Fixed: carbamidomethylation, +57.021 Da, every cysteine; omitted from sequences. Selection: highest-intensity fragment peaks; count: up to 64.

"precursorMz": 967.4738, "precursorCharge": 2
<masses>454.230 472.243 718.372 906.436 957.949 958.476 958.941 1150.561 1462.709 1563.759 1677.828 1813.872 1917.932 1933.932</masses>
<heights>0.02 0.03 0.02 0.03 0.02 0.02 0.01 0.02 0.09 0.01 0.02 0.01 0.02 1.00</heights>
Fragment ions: [(718.372, "y(5)"), (906.436, "y(7) +GM"), (1150.561, "y(9) +LM"), (1462.709, "y(12) +PSQ"), (1563.759, "y(13) +T"), (472.243, "b(4)"), (454.230, "b(4)-H2O"), (958.476, "prec-H2O²⁺"), (1933.932, "prec")]
Peptide: EQLTPSQLMGMEK(+86.04)EAR
Chance of being right: 35%

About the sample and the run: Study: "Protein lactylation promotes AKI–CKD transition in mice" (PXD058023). This one is from Mus musculus. The sample: material: kidney. Enzyme: trypsin. Tandem mass spectra were obtained on timsTOF Pro. Peaks come from MaxQuant's processed lists, in which most multiply charged fragments are given as 1+.